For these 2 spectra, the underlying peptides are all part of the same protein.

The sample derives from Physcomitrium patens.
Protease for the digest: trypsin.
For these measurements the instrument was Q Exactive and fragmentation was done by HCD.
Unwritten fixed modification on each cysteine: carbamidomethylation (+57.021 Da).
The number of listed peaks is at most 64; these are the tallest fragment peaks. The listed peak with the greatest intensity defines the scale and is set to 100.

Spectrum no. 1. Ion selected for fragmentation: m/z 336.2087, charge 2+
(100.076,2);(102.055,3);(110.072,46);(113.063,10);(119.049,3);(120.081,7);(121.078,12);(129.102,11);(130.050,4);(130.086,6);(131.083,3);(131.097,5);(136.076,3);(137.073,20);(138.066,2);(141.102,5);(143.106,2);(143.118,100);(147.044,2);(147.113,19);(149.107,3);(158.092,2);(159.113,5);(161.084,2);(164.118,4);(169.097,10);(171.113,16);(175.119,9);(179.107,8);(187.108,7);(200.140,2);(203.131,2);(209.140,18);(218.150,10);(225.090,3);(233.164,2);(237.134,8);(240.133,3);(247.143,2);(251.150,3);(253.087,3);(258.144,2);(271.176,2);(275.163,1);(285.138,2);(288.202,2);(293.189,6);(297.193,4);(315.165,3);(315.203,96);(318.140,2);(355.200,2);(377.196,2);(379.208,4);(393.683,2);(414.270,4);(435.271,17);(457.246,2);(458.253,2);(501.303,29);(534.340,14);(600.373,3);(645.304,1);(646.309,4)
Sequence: AVSVPAK - 99%
Fragment ions:
143.12,a2+
315.20,y3+
501.30,y5+
147.11,y1+
171.11,b2+
129.10,y1-H2O+
218.15,y2+
169.10,internal PA
187.11,internal VS
130.09,y1-NH3+
159.11,internal VS-CO
141.10,internal PA-CO
297.19,y3-H2O+
414.27,y4+
600.37,y6+
240.13,b3-H2O+
258.14,b3+
200.14,y2-H2O+
355.20,internal SVPA

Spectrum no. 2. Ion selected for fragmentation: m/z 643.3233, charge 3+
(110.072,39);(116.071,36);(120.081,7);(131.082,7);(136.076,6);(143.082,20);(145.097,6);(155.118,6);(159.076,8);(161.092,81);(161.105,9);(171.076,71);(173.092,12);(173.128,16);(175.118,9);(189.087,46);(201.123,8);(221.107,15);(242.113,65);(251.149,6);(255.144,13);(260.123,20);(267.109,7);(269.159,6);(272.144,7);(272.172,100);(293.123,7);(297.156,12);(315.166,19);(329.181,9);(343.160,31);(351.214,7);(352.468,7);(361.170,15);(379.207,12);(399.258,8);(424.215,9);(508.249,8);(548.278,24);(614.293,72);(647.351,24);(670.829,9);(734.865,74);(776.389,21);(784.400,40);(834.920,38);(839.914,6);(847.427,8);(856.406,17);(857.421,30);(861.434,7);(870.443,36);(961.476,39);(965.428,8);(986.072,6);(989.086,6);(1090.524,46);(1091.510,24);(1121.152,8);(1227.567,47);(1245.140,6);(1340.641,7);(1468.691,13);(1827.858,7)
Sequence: TSATVGAIHENAEVFEPR - 99%
Fragment ions:
272.17,y2+
161.09,a2+
734.87,y13++
614.29,y10++
171.08,b2-H2O+
242.11,b3-H2O+
1227.57,y10+
189.09,b2+
1090.52,y9+
784.40,y14++
961.48,y8+
110.07,immonium H
834.92,y15++
870.44,y16++
343.16,b4-H2O+
647.35,y5+
548.28,y4+
776.39,y6+
260.12,b3+
173.13,internal TV-CO
361.17,b4+
1468.69,y13+
255.14,y2-NH3+
173.09,internal AT
379.21,internal GAIH
670.83,y11++
424.22,y7++
329.18,internal ATVG
175.12,y1+
201.12,internal TV
847.43,y7+
159.08,internal SA
120.08,immonium F
861.43,y16-H2O++
267.11,internal HE
1340.64,y11+
131.08,internal SA-CO
251.15,internal IH
145.10,internal AT-CO

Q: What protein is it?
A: Phosphate transporter (LOC112275027, A0A2K1IPB6).

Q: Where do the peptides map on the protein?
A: TSATVGAIHENAEVFEPR (323-340), AVSVPAK (572-578).

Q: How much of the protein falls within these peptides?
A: 4% (25 of 639 residues).